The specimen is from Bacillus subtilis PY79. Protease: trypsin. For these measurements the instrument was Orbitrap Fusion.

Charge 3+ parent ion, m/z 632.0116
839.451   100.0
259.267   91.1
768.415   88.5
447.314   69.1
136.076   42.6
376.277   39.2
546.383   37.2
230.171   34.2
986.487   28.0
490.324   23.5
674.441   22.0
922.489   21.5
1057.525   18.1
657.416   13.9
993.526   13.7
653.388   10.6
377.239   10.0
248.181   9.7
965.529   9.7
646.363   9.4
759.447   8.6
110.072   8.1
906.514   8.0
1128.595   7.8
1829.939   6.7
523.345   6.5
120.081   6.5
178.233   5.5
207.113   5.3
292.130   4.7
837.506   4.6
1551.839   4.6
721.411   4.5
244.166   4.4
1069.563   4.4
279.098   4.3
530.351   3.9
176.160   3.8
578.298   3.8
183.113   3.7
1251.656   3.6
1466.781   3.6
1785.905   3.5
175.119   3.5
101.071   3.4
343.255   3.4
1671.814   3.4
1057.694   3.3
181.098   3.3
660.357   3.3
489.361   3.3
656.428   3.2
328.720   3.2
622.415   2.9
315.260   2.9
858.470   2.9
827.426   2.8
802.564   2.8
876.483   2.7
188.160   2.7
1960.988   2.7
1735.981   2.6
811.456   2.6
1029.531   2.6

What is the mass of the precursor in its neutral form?
Take the m/z, subtract 1.00728, multiply what remains by 3, and you get 1893.013 Da.

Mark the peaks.
376.277 -> y1 +K(+229.16), 447.314 -> y2 +A, 546.383 -> y3 +V, 674.441 -> y4 +Q, 837.506 -> y5 +Y, 377.239 -> b1 +(+229.16)-F, 490.324 -> b2 +I, 653.388 -> b3 +Y, 768.415 -> b4 +D, 839.451 -> b5 +A, 986.487 -> b6 +M(+15.99), 1057.525 -> b7 +A, 656.428 -> y4-H2O, 657.416 -> y4-NH3, 922.489 -> b6-CH4SO, 993.526 -> b7-CH4SO, 811.456 -> a5, 1029.531 -> a7, 279.098 -> int YD, 292.130 -> int YQ, 101.071 -> Q immonium, 120.081 -> F immonium, 136.076 -> Y immonium, 230.171 -> cleaved tag

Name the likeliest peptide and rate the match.
1. (+229.16)-FIYDAM(+15.99)AYQVAK(+229.16), 0.99

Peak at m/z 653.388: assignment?
For m/z 653.388, the assignment is b3: the first 3 residues (FIY), charge 1+.

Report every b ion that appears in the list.
b1, b2, b3, b4, b5, b6 and b7.

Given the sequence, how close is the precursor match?
Error in ppm: +0.9 (calculated m/z 632.0110).

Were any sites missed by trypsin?
There are none.